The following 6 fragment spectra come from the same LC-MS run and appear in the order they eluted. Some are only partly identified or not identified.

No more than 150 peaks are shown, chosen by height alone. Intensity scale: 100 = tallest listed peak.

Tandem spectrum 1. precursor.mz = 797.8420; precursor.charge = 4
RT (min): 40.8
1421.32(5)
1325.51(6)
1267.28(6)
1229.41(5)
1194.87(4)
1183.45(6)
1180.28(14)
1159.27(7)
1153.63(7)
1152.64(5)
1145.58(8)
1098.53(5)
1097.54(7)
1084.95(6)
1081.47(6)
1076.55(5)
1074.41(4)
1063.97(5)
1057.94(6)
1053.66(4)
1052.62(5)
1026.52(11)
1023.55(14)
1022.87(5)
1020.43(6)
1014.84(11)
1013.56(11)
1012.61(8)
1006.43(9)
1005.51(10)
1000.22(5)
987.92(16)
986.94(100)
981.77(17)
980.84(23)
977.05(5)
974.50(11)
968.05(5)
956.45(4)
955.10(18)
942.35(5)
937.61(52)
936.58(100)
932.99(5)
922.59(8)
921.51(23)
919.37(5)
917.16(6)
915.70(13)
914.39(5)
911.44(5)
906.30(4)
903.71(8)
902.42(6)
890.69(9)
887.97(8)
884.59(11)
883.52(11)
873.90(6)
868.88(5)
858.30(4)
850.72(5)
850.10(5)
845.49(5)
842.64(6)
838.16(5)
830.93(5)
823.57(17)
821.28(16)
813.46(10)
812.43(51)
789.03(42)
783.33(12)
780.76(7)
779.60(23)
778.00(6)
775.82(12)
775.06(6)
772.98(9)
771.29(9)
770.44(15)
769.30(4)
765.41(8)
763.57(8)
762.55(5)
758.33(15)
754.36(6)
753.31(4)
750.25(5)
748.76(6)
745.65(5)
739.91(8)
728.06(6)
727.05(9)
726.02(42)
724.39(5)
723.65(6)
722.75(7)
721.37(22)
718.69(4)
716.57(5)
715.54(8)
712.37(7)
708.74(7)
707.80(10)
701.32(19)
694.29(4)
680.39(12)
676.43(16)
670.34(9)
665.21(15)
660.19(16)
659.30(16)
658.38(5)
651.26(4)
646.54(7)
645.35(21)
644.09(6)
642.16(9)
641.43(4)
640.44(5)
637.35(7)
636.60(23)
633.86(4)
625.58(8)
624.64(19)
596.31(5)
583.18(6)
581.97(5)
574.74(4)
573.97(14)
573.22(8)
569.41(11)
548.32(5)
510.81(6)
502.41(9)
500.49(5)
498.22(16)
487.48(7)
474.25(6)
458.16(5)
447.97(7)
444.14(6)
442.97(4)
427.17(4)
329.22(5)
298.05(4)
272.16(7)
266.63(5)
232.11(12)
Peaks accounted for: none
Suggested sequence: not identified
Precursor neutral mass: 3187.339 Da

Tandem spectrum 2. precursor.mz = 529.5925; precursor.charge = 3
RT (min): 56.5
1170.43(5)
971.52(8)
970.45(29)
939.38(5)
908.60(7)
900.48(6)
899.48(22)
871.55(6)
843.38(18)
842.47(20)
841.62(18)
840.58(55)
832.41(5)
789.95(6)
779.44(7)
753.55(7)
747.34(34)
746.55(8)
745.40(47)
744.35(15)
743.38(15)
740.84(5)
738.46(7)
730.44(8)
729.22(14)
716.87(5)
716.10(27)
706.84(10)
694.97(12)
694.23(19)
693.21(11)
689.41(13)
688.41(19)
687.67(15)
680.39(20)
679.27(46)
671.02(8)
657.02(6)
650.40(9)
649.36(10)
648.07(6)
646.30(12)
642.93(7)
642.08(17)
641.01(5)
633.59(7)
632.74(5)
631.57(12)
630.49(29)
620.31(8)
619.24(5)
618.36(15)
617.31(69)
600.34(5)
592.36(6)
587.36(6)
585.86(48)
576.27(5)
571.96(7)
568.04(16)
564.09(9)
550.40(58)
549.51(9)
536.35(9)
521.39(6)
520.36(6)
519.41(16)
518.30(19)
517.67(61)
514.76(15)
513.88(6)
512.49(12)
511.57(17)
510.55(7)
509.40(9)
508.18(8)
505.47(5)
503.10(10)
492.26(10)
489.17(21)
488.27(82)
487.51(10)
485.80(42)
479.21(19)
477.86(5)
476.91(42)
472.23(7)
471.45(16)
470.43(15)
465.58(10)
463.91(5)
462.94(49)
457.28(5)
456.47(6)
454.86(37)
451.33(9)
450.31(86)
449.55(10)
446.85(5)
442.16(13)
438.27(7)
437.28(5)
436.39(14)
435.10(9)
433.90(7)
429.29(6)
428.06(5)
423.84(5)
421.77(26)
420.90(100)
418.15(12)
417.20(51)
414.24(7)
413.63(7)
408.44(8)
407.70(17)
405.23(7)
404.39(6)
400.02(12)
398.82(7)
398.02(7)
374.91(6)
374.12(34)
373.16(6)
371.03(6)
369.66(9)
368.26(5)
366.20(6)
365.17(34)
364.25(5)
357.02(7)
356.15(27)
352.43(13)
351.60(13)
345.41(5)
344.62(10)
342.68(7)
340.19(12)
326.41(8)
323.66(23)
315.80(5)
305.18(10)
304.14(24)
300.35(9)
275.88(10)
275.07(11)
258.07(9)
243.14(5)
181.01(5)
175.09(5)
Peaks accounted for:
175.09: y1
304.14: y2
417.20: y3
488.27: y4
617.31: y5
688.41: y6
745.40: y7
373.16: y7 2+
454.86: y8 2+
716.10: y13 2+
479.21: b5
679.27: b7
340.19: b7 2+
899.48: b9
450.31: b9 2+
970.45: b10
485.80: b10 2+
550.40: b11 2+
1170.43: b12
585.86: b12 2+
706.84: b14 2+ or y13-H2O 2+
418.15: y3 M+1
489.17: y4 M+1
618.36: y5 M+1
680.39: b7 M+1
746.55: y7 M+1
900.48: b9 M+1
971.52: b10 M+1
Suggested sequence: VGGH[Carbamidomethyl]AAEYGAEALER
Confidence: favoured
Runners-up: [Carbamidomethyl]-VGGHAAEYGAEALER, outside chance
Too few site-determining ions to place the modification firmly.
Precursor neutral mass: 1585.756 Da

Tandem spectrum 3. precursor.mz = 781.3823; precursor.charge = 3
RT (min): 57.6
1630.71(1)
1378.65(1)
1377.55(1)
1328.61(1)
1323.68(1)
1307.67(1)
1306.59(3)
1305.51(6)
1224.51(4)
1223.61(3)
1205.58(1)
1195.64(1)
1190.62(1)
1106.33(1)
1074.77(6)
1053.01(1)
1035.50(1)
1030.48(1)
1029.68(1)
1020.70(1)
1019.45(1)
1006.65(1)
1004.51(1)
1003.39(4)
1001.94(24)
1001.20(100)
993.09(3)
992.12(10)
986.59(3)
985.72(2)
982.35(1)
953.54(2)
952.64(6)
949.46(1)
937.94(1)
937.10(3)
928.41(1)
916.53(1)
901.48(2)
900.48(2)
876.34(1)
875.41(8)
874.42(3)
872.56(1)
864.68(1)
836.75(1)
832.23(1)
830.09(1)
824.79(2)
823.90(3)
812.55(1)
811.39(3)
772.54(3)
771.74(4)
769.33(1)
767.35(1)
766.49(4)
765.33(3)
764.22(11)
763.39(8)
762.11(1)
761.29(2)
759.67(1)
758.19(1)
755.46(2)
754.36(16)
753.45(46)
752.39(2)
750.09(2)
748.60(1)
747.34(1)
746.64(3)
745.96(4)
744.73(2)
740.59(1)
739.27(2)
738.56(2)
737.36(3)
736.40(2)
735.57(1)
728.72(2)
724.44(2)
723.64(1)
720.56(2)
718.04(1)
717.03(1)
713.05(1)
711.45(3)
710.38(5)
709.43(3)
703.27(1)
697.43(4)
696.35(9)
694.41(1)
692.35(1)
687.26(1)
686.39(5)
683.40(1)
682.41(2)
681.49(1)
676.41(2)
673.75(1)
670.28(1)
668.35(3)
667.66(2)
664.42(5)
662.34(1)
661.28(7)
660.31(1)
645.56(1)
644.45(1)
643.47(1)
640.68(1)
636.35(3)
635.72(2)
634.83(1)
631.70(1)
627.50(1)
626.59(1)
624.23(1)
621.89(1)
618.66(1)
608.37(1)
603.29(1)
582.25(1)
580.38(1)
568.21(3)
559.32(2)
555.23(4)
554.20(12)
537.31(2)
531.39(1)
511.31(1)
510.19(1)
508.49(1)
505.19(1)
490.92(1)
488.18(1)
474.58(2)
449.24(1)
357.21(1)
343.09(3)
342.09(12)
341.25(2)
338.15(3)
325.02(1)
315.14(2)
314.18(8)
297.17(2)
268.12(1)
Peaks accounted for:
696.35: y7
811.39: y8
952.64: y20 2+
1001.20: y21 2+
1074.77: y22 2+
342.09: b2
766.49: b15 2+
992.12: y21-H2O 2+
314.18: a2
697.43: y7 M+1
812.55: y8 M+1
Suggested sequence: [Carbamidomethyl]-HFPPAAATDTAADAHDPARPGAK
Confidence: uncertain
Runners-up: H[Carbamidomethyl]FPPAAATDTAADAHDPARPGAK, uncertain
Too few site-determining ions to place the modification firmly.
Species: Bos taurus
Precursor neutral mass: 2341.125 Da

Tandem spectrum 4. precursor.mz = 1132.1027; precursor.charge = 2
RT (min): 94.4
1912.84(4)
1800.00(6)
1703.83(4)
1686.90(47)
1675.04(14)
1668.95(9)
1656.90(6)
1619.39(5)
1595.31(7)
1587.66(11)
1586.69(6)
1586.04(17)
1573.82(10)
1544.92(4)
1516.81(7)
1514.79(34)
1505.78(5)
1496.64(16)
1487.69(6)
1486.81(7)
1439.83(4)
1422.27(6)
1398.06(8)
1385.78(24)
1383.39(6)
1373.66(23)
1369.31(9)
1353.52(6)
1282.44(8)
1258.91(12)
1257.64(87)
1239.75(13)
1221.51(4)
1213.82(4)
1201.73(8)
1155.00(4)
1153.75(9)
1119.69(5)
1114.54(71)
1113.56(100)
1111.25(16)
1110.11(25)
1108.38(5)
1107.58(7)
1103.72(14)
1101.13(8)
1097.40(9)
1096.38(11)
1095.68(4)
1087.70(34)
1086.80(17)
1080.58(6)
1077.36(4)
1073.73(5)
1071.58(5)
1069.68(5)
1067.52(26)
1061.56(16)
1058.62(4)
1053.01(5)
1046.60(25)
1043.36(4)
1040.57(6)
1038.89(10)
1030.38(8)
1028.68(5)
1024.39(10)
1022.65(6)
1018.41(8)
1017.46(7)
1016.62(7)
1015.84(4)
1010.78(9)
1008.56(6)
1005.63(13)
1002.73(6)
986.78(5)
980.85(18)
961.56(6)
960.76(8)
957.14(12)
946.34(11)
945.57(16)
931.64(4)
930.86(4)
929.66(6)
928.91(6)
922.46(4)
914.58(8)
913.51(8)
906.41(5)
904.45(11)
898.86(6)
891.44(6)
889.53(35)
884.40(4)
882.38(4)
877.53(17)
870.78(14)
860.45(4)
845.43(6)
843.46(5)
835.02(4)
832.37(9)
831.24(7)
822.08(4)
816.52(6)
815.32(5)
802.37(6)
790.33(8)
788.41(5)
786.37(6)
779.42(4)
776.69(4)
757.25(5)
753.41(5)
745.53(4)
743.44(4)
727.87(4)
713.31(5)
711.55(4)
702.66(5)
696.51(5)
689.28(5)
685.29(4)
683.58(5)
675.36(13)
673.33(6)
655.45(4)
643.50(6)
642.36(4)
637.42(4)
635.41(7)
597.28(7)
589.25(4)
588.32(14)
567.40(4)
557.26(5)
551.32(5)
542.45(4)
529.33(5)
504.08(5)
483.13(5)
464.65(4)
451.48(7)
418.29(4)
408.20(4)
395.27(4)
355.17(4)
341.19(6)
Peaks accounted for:
588.32: y5
675.36: y6
889.53: y8
1061.56: y10
1257.64: y12
1385.78: y13
1514.79: y14
1586.04: y15
1686.90: y16
1800.00: y17
957.14: y18 2+
877.53: b8
1005.63: b9
1201.73: b11
1373.66: b13
1486.81: b14
1675.04: b16
1239.75: y12-H2O
1668.95: y16-H2O
1656.90: b16-H2O
589.25: y5 M+1
1487.69: b14 M+1
Suggested sequence: YSVLITAEKPVGDLTSPNETK via the M+1 peak
Confidence: secure
Theoretical neutral mass: 2261.1791 Da
Precursor neutral mass: 2262.191 Da (M+1 peak)
Order not fixed by the main ion series: Y1-V3, P10-V11, G12-D13, P17-K21

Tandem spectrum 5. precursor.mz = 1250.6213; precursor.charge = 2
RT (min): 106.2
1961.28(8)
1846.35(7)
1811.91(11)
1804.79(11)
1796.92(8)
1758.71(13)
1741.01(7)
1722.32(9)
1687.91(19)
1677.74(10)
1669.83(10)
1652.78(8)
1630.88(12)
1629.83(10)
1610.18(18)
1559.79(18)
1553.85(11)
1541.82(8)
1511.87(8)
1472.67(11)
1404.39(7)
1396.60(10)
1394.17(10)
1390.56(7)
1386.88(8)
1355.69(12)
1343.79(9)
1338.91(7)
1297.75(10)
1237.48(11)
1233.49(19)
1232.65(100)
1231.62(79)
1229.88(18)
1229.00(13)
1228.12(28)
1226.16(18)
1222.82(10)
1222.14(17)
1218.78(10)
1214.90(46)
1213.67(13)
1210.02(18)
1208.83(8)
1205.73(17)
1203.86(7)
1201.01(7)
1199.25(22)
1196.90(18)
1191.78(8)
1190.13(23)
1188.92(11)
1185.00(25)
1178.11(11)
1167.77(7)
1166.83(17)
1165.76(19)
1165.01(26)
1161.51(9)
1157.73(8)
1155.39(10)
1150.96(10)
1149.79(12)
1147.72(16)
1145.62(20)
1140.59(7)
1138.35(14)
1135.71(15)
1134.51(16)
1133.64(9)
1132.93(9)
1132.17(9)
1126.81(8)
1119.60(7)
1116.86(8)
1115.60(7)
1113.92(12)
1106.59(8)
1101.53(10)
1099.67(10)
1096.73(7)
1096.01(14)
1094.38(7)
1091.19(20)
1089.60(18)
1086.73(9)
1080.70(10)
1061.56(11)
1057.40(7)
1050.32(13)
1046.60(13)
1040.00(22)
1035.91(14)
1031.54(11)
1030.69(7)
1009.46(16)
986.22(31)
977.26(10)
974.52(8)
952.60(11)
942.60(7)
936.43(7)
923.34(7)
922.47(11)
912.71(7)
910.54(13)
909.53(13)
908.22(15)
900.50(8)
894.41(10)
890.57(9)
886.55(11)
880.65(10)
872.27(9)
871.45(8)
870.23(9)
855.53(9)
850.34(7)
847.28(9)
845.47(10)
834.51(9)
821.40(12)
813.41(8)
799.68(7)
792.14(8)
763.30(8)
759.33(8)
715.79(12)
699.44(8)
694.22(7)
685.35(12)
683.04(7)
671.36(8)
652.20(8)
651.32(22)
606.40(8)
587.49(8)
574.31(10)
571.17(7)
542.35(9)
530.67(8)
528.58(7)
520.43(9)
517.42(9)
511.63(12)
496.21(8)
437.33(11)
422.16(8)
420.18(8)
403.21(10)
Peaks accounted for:
403.21: y4
1046.60: y10
1145.62: y11
1472.67: y14
1559.79: y15
1630.88: y16
1687.91: y17
1758.71: y18
1115.60: y23 2+
1214.90: y25 2+
671.36: b7
813.41: b9
1099.67: b13
1355.69: b15
1553.85: b17
1796.92: b19
1541.82: y15-H2O
1741.01: y18-H2O
1106.59: y23-H2O 2+
542.35: a6
Suggested sequence: AAQEAVTAAGASAQQVVDQATEAGQK
Confidence: probable
Theoretical neutral mass: 2499.2201 Da
Species: Canis lupus
Precursor neutral mass: 2499.228 Da
Order not fixed by the main ion series: A2-Q3, E4-T7, D18-Q19, A20-E22, A23-K26

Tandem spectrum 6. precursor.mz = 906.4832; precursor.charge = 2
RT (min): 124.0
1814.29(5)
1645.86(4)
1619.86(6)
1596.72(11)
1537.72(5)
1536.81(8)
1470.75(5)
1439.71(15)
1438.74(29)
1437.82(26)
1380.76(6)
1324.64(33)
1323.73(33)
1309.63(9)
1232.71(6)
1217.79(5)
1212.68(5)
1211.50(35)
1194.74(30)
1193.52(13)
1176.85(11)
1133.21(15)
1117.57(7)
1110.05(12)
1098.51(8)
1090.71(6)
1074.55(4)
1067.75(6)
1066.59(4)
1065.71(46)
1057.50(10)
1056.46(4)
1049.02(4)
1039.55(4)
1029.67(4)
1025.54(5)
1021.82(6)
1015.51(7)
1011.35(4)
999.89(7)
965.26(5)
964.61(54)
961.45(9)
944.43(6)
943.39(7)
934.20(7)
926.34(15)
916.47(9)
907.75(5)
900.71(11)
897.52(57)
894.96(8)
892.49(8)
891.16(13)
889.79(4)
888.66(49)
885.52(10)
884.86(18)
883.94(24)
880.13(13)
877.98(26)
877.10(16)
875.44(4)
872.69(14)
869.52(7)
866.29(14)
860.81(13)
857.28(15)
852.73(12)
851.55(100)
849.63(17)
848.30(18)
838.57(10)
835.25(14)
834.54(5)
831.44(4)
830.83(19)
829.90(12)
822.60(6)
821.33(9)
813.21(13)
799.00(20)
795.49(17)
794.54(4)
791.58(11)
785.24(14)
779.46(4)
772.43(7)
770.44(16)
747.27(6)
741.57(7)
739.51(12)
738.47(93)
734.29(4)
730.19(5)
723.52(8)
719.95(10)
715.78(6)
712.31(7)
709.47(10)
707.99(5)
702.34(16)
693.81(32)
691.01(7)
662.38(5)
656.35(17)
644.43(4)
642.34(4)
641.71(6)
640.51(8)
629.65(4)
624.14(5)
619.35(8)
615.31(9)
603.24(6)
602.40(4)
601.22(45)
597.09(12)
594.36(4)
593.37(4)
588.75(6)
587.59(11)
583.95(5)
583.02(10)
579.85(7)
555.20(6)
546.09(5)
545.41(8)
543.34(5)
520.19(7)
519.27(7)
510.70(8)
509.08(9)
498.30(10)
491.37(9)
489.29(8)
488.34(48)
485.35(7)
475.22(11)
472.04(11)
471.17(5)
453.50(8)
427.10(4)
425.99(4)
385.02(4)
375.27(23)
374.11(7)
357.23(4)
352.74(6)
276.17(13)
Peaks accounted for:
276.17: y2
375.27: y3
488.34: y4
738.47: y6
851.55: y7
964.61: y8
1065.71: y9
1194.74: y10
1323.73: y11
662.38: y11 2+
1438.74: y12
770.44: y13 2+
1596.72: y14
799.00: y14 2+
849.63: y15 2+
374.11: b4
747.27: b7
848.30: b8
961.45: b9
1074.55: b10
1211.50: b11
1437.82: b13
1536.81: b14
357.23: y3-H2O
834.54: y7-NH3
471.17: b5-H2O
943.39: b9-H2O
1056.46: b10-H2O
1193.52: b11-H2O
1619.86: b15-H2O
897.52: prec-H2O 2+
739.51: y6 M+1
852.73: y7 M+1
1066.59: y9 M+1
1212.68: b11 M+1
1439.71: y12 M+1
1537.72: b14 M+1
Suggested sequence: [Carbamidomethyl]-GTGTDEETLIHIIVTR
Confidence: favoured
Precursor neutral mass: 1810.952 Da

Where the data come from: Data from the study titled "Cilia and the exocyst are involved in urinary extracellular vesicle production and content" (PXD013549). Biological source: Canis lupus familiaris. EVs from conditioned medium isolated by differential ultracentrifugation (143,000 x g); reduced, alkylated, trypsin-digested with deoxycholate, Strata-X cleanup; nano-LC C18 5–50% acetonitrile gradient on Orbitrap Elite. Experimental condition: strain: MDCK; material: extracellular vesicles from conditioned medium; medium: MEM with 5% exosome-depleted FBS; extract: ultracentrifugation pellet, tryptic digest. Enzyme: trypsin. Measured on LTQ Orbitrap Elite. Expect fragment mass errors of up to 0.5 m/z.